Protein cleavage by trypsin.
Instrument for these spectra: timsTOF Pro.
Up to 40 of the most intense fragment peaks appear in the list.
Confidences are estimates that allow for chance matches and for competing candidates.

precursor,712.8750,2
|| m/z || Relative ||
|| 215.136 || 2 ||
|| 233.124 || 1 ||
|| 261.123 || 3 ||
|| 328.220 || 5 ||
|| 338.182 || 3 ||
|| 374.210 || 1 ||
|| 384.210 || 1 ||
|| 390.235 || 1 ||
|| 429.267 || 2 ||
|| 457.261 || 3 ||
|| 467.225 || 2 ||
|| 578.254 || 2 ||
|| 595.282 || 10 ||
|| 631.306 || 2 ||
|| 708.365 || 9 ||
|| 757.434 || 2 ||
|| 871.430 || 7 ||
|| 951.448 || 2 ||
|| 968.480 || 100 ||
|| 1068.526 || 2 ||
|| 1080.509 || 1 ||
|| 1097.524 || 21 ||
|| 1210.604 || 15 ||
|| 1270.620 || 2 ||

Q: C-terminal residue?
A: Arginine, written R.

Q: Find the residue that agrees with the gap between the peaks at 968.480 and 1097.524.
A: Gap of 129.044 observed, consistent with residue mass 129.043 for glutamate (E).

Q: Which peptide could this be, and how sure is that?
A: TLLEPYIQEYR 99%

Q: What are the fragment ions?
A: 968.480 -> y7+ | 1097.524 -> y8+ | 1210.604 -> y9+ | 595.282 -> y4+ | 708.365 -> y5+ | 871.430 -> y6+ | 328.220 -> b3+ | 338.182 -> y2+ | 261.123 -> internal-PY | 457.261 -> b4+ | 467.225 -> y3+ | 951.448 -> y7-NH3+ | 215.136 -> b2+ | 631.306 -> internal-PYIQE | 429.267 -> a4+ | 578.254 -> y4-NH3+ | 1080.509 -> y8-NH3+